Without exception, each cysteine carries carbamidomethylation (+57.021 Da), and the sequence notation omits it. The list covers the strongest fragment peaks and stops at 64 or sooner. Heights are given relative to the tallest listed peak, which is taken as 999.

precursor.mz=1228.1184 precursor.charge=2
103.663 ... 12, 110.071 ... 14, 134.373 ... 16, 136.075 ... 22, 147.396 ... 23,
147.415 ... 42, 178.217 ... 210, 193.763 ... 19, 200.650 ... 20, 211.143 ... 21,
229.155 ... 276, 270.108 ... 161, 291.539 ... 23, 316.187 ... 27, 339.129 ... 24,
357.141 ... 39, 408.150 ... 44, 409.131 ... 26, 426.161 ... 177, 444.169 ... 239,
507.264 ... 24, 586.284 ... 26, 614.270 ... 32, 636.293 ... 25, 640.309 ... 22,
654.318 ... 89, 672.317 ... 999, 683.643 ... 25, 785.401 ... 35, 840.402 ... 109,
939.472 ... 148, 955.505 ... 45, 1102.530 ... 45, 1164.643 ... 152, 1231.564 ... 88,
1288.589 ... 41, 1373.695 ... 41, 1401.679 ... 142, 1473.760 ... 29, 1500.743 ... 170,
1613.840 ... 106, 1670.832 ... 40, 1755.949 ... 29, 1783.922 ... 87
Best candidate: ALGHGAFGEVYEGLVIGLPGDSSPL [90%]
PTMs: none; Calculated monoisotopic mass: 2454.2431 Da; Matched intensity: 76%; Cleavages seen: 14 of 24; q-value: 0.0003; Termini: one end was not made by the enzyme; Order not fixed by the main ion series: A1-A6, G8-E9, P19-S22, P24-L25
Ions assigned:
110.071: H immonium
136.075: Y immonium
211.143: y2-H2O
229.155: y2
270.108: PGD internal
316.187: y3
357.141: PGDS internal
444.169: PGDSS internal
507.264: b6
654.318: b7
672.317: y7
785.401: y8
840.402: b9
939.472: b10
955.505: y10
1102.530: b11
1231.564: b12
1288.589: b13
1373.695: a14
1401.679: b14
1500.743: b15
1613.840: b16
1670.832: b17
1755.949: a18
1783.922: b18

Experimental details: Sample details: run type: standard; material: synthetic tryptic peptide pool. Spectra from Orbitrap Fusion ETD, fragmentation method HCD. The sample consists of synthetic peptides.